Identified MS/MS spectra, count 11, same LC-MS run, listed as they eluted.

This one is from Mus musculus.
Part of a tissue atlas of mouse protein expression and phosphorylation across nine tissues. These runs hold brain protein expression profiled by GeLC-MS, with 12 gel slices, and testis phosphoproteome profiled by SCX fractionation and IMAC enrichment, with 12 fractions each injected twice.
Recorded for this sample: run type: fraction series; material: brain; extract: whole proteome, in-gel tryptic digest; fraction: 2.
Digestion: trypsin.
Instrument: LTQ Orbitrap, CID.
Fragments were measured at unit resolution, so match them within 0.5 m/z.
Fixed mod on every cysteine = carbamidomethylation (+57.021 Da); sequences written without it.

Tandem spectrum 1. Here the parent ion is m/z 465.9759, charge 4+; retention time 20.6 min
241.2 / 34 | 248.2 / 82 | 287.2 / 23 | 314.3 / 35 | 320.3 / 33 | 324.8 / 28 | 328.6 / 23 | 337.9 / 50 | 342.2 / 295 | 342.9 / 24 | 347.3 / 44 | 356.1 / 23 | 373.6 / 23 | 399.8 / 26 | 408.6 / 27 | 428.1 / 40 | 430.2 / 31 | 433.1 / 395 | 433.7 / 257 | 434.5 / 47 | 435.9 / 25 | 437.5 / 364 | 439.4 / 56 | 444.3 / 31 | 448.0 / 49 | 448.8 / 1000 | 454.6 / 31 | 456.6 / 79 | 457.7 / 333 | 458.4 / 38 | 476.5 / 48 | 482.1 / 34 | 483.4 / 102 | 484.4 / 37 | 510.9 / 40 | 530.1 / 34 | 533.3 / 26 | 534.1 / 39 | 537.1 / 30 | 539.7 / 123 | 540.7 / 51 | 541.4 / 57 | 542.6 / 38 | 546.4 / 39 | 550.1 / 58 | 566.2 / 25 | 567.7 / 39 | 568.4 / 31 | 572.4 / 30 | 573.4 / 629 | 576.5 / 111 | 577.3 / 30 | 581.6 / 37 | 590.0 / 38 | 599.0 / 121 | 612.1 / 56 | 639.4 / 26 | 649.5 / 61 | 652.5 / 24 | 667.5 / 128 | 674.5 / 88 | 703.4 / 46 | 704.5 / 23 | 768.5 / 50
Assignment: DEKEHAADGPQHQSLAK, probability 99%
Assigned peaks: {"b8(2+)": 448.8, "y6(2+)": 342.2, "y15(3+)": 539.7, "y11(2+)": 576.5, "y9(2+)": 483.4, "y5": 546.4}

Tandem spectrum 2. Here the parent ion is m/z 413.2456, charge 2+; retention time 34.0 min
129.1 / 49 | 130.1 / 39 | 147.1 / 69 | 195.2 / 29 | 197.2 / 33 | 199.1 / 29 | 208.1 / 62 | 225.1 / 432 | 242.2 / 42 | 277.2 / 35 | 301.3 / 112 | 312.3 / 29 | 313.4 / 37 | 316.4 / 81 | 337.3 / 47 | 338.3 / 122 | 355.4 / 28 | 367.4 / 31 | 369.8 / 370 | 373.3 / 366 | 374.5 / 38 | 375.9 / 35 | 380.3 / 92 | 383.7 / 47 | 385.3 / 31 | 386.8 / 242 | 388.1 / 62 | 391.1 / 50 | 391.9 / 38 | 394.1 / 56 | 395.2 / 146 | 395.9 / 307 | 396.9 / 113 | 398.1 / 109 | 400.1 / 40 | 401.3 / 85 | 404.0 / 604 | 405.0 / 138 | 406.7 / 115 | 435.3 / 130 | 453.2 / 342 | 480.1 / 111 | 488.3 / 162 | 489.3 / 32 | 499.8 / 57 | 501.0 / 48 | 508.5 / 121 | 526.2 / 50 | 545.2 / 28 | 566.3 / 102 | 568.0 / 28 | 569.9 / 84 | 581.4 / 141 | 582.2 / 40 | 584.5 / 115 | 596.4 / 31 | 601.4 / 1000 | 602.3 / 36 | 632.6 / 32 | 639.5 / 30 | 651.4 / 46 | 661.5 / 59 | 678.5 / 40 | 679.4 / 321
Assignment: SHLDLLK, probability 99%
Assigned peaks: {"y5": 601.4, "precursor-18(2+)": 404.0, "b2": 225.1, "y6(2+)": 369.8, "y3": 373.3, "b4": 453.2, "b6": 679.4, "y4": 488.3, "b4-18": 435.3, "b3": 338.3, "y5-17": 584.5, "y5(2+)": 301.3, "b5": 566.3, "y1": 147.1, "b6-18": 661.5, "a6": 651.4, "y2-18": 242.2, "y3 isotope": 374.5, "y5 isotope": 602.3, "a2": 197.2, "y4 isotope": 489.3, "y3-18": 355.4}

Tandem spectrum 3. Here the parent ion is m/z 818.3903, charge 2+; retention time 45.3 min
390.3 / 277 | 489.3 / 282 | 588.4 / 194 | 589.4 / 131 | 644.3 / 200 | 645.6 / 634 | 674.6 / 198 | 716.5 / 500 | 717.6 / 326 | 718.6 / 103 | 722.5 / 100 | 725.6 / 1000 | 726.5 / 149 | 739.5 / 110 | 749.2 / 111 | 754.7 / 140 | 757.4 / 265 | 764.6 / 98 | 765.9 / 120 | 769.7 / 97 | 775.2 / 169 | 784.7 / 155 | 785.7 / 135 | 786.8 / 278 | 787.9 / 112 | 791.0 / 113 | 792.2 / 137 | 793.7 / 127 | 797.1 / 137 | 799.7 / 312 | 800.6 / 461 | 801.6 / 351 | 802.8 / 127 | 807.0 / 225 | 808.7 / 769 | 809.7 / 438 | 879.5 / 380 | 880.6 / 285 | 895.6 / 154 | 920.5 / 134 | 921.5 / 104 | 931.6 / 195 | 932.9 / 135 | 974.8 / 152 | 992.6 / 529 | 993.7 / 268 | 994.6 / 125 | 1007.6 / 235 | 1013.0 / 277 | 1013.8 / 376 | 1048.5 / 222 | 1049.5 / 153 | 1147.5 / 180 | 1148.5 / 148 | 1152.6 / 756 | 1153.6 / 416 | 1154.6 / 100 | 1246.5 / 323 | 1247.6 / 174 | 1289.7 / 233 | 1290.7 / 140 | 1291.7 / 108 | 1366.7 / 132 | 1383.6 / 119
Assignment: SVCHCLYQVVSQR, probability 99%
Assigned peaks: {"y11(2+)": 725.6, "y9": 1152.6, "y10(2+)": 645.6, "y8": 992.6, "y6": 716.5, "y9 isotope": 1153.6, "y7": 879.5, "b10": 1246.5, "y4": 489.3, "y3": 390.3, "y8 isotope": 993.7, "b6": 757.4, "y10": 1289.7, "b8": 1048.5, "b5": 644.3, "y5": 588.4, "b9": 1147.5, "b10 isotope": 1247.6, "y12(2+)": 775.2, "b8 isotope": 1049.5, "b9 isotope": 1148.5, "y10 isotope": 1290.7, "b7": 920.5}

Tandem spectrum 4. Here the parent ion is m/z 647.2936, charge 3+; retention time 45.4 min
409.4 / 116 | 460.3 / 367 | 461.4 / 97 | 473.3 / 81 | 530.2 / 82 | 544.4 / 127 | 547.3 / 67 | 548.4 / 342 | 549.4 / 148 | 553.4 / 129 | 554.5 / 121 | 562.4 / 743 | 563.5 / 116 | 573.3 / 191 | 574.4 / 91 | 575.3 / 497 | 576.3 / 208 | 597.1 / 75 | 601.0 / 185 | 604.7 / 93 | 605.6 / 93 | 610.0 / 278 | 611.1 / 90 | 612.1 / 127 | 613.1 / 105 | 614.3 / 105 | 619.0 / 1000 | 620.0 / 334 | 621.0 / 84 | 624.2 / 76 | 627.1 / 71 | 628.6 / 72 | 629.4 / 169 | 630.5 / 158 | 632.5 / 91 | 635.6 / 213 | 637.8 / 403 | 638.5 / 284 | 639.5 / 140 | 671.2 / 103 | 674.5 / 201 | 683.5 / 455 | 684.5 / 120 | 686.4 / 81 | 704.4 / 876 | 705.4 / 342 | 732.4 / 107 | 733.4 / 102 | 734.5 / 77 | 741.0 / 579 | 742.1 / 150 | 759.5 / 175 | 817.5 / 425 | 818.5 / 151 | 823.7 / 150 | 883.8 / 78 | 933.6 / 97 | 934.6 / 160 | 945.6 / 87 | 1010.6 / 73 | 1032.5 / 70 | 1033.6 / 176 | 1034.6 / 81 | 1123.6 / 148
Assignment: SSSYHVSM[Oxidation]DLLEDPTSR, probability 99%
Assigned peaks: {"b11(2+)": 619.0, "y6": 704.4, "b10(2+)": 562.4, "b13(2+)": 741.0, "y5": 575.3, "b12(2+)": 683.5, "y7": 817.5, "y4": 460.3, "y6 isotope": 705.4, "b11-18(2+)": 610.0, "y5 isotope": 576.3, "b12-18(2+)": 674.5, "y7 isotope": 818.5, "b10": 1123.6, "b10-18(2+)": 553.4, "y7(2+)": 409.4, "y4 isotope": 461.4, "y6-18": 686.4, "y10(2+)": 597.1, "b9": 1010.6}

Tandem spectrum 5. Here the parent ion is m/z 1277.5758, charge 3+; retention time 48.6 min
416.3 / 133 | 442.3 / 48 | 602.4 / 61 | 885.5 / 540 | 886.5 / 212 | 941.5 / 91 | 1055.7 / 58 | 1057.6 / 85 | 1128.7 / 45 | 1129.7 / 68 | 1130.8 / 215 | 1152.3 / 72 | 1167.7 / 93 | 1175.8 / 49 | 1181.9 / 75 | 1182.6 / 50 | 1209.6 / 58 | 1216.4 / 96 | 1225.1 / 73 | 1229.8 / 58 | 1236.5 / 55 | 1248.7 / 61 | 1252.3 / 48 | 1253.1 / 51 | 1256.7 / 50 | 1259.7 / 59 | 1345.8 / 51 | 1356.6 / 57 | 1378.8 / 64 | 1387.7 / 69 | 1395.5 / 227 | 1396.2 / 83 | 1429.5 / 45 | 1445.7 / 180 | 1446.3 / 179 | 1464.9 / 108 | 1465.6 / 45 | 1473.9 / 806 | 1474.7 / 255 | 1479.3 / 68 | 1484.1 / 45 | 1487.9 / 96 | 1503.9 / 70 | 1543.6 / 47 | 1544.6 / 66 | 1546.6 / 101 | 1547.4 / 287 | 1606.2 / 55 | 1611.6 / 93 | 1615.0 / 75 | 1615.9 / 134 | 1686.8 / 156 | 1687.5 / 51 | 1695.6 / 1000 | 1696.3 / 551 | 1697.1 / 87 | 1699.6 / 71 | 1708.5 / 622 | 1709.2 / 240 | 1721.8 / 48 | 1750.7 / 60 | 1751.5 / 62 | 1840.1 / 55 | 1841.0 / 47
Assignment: SPEQPAESDTPSELELSGHGPAAEASGAAGDPADADPATK, probability 90%
Assigned peaks: {"y36(2+)": 1695.6, "b31(2+)": 1473.9, "b36(2+)": 1708.5, "y9": 885.5, "y30(2+)": 1395.5, "y36(3+)": 1130.8, "y9 isotope": 886.5, "y31(2+)": 1445.7, "y4": 416.3, "b31-18(2+)": 1464.9, "y33(2+)": 1546.6, "y38(3+)": 1216.4, "y34(2+)": 1611.6, "b9": 941.5, "y11": 1057.6, "b29(2+)": 1387.7, "b29-18(2+)": 1378.8, "y6": 602.4, "y39(3+)": 1248.7, "y27-18(2+)": 1229.8, "b34-18(2+)": 1606.2, "y21": 1840.1, "y14": 1256.7, "b4": 442.3, "y21 isotope": 1841.0, "y17": 1543.6, "y12": 1128.7}

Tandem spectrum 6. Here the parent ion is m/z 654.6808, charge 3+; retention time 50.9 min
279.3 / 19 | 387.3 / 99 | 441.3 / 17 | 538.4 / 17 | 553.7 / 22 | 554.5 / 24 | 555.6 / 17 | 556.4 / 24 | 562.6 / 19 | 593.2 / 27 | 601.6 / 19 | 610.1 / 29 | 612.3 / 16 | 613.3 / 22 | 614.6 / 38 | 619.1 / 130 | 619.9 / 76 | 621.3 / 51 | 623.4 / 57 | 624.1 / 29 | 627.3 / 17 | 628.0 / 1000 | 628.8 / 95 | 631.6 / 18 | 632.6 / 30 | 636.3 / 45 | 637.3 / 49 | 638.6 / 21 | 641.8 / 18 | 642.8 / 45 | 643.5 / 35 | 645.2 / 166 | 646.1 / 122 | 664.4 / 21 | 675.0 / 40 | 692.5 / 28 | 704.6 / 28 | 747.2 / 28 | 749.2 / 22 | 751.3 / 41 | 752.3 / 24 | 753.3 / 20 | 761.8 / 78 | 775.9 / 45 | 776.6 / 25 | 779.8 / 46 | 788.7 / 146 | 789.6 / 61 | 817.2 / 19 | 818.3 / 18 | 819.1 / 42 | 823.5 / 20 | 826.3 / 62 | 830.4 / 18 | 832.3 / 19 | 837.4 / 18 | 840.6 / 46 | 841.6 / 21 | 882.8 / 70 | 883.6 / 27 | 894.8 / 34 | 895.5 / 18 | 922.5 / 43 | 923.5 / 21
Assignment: TPLENVPGNLSPIKDPDR, probability 99%
Assigned peaks: {"b15(2+)": 788.7, "y3": 387.3, "y7": 840.6, "b9": 922.5, "b7": 751.3, "y13(2+)": 704.6, "b7 isotope": 752.3, "y7 isotope": 841.6, "b9 isotope": 923.5}

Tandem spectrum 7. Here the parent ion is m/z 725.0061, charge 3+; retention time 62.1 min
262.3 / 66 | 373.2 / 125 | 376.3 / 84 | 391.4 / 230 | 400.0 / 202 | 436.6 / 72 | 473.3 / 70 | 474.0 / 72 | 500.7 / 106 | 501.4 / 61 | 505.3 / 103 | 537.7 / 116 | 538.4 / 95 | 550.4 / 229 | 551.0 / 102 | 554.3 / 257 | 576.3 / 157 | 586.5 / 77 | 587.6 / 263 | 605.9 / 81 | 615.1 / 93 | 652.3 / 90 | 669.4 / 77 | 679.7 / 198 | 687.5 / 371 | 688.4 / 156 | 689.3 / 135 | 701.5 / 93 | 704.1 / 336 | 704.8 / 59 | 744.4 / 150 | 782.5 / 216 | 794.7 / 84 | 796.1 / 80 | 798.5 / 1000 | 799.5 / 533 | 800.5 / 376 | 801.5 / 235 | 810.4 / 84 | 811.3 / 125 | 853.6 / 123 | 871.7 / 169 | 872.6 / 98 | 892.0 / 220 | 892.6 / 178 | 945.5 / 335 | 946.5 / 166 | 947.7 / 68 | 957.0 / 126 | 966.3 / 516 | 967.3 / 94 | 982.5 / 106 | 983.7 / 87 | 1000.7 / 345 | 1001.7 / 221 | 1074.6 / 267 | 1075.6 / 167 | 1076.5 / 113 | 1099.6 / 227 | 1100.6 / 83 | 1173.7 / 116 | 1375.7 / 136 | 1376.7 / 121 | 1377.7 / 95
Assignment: LEGAGSATIAEVEM[Oxidation]PFYEDK, probability 99%
Assigned peaks: {"y6": 798.5, "y6 isotope": 799.5, "y18(2+)": 966.3, "y11(2+)": 687.5, "b11": 1000.7, "y7": 945.5, "y8": 1074.6, "y9(2+)": 587.6, "y4": 554.3, "b12(2+)": 550.4, "b12": 1099.6, "b11 isotope": 1001.7, "b17(2+)": 892.0, "b9-18": 782.5, "y6(2+)": 400.0, "b14-18(2+)": 679.7, "y8 isotope": 1075.6, "y7 isotope": 946.5, "b14": 1375.7, "b14 isotope": 1376.7, "y9": 1173.7, "b13(2+)": 615.1, "y5": 701.5, "y13(2+)": 794.7, "b16(2+)": 810.4, "b12 isotope": 1100.6, "b13-18(2+)": 605.9, "b8-18": 669.4, "b7": 586.5, "b10(2+)": 436.6, "y7(2+)": 473.3, "y2": 262.3}

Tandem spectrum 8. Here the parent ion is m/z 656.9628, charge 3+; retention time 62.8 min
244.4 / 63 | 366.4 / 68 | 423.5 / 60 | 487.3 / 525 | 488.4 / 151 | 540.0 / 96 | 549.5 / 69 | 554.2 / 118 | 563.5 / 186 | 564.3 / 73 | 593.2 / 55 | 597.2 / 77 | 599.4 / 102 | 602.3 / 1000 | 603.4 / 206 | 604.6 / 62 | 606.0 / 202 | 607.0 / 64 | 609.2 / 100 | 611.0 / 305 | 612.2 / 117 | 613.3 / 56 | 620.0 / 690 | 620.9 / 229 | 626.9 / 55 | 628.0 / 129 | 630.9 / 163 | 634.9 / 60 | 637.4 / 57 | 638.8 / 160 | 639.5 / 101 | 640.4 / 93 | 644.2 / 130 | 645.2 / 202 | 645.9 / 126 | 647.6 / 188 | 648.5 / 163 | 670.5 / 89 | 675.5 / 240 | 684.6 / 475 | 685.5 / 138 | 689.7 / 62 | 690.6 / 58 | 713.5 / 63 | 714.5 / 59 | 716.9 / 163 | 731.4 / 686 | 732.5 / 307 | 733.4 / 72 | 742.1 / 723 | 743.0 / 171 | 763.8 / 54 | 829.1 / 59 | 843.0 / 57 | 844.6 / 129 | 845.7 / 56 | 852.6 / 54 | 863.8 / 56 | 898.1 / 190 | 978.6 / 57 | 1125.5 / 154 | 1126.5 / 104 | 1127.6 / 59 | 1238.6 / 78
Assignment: SSSFHVSMDFLEDPSQR, probability 99%
Assigned peaks: {"y5": 602.3, "b13(2+)": 742.1, "b11(2+)": 620.0, "y6": 731.4, "y4": 487.3, "b12(2+)": 684.6, "b11-18(2+) or y10-17(2+)": 611.0, "b12-18(2+)": 675.5, "y5 isotope": 603.4, "b6": 645.2, "y15(2+) or b16(2+)": 898.1, "b10(2+)": 563.5, "b10": 1125.5, "y4 isotope": 488.4, "y16(3+)": 628.0, "y7": 844.6, "y9(2+) or b10-18(2+)": 554.2, "b10 isotope": 1126.5, "b11": 1238.6, "y6(2+)": 366.4, "y4(2+)": 244.4, "b9": 978.6, "y7 isotope": 845.7}

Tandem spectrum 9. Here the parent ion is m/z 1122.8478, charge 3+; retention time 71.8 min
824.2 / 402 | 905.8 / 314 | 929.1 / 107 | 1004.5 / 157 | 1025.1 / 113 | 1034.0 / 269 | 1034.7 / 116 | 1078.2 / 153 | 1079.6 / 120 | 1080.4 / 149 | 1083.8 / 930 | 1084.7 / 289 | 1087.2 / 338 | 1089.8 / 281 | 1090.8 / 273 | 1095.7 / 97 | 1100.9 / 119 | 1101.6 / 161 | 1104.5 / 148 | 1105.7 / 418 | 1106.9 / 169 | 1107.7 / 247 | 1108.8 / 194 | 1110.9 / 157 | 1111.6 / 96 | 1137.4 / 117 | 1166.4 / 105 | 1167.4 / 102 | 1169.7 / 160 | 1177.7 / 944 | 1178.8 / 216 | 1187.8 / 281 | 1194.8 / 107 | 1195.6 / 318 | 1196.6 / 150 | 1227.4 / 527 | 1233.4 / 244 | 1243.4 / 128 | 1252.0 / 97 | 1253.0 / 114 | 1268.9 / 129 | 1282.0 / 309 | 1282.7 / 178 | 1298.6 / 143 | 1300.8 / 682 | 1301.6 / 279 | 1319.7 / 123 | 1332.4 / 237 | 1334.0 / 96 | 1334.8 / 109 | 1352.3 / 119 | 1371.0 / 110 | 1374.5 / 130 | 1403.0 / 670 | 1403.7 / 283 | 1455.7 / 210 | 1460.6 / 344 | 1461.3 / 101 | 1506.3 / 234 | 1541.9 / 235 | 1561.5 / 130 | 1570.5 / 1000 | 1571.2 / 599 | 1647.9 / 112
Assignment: VQGYDGFFVTSVEQYPELSDSANNIHFM[Oxidation]R, probability 90%
Assigned peaks: {"y27(2+)": 1570.5, "y20(2+)": 1177.7, "y18(2+)": 1083.8, "y22(2+) or b12": 1300.8, "y24(2+)": 1403.0, "y21(2+)": 1227.4, "y9": 1105.7, "y14(2+)": 824.2, "y25(2+)": 1460.6, "y15(2+)": 905.8, "y17(2+)": 1034.0, "y26(2+)": 1541.9, "y23(2+)": 1374.5}

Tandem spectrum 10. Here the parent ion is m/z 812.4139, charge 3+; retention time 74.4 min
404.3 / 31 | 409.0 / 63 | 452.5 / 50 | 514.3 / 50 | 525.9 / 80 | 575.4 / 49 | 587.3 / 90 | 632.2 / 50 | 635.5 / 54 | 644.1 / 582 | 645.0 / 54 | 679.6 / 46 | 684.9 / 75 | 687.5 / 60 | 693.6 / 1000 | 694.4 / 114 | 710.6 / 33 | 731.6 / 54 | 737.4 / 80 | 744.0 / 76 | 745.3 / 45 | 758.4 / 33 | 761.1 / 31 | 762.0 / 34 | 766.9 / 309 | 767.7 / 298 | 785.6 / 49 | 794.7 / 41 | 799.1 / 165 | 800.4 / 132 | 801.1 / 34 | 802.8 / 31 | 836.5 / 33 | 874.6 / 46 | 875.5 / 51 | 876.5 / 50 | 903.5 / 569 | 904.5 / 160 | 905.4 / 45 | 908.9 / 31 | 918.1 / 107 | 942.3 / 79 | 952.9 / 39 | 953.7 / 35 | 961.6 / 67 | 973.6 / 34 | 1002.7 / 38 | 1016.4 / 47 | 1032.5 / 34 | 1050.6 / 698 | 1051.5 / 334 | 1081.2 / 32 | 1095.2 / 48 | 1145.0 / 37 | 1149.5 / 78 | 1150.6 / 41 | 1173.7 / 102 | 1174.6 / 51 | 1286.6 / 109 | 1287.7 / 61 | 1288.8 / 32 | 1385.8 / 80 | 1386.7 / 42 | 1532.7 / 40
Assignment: IIWTSGCGGLQLVFSPNEEVTK, probability 90%
Assigned peaks: {"b13(2+)": 693.6, "y9": 1050.6, "b12(2+)": 644.1, "y8": 903.5, "y9 isotope": 1051.5, "b14(2+)": 766.9, "b7-18": 800.4, "b12": 1286.6, "y17(2+)": 918.1, "b11": 1173.7, "b11(2+) or y5-18": 587.3, "b13": 1385.8, "y9(2+)": 525.9, "y10": 1149.5, "y18(2+)": 961.6, "b12 isotope": 1287.7, "b8": 875.5, "b11 isotope": 1174.6, "y8(2+)": 452.5, "b4": 514.3, "y10(2+)": 575.4, "b13 isotope": 1386.7, "y10 isotope": 1150.6, "b14": 1532.7, "y9-18": 1032.5}

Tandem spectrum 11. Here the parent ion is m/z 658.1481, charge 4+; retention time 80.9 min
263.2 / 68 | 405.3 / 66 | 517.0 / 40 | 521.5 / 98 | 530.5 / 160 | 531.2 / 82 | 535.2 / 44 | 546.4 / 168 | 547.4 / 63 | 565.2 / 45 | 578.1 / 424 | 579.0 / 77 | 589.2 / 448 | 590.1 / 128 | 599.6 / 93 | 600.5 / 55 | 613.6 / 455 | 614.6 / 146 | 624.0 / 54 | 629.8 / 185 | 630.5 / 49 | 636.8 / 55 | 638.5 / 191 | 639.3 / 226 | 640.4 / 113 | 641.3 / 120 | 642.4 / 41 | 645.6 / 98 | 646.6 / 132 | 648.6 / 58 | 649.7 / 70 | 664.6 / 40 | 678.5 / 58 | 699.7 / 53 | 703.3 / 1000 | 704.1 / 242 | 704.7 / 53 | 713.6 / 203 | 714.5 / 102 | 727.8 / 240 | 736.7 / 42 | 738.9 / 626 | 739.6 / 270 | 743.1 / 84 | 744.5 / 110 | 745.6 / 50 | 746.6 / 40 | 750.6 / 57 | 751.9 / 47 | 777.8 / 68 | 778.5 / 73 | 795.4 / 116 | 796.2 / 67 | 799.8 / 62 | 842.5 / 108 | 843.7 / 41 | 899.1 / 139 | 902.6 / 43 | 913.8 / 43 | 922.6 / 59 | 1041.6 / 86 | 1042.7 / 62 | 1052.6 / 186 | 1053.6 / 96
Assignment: KLYPELPAEIAEVPALVAVKPLLR, probability 90%
Assigned peaks: {"y13(2+)": 703.3, "y14(2+)": 738.9, "b11(2+)": 613.6, "y11(2+)": 589.2, "b10(2+)": 578.1, "b13(2+)": 727.8, "y12(2+)": 638.5, "y15(3+)": 530.5, "y15(2+)": 795.4, "b6": 744.5, "b9(2+)": 521.5, "b9": 1041.6, "y7-18": 778.5, "b3": 405.3, "b9 isotope": 1042.7, "b6 isotope": 745.6}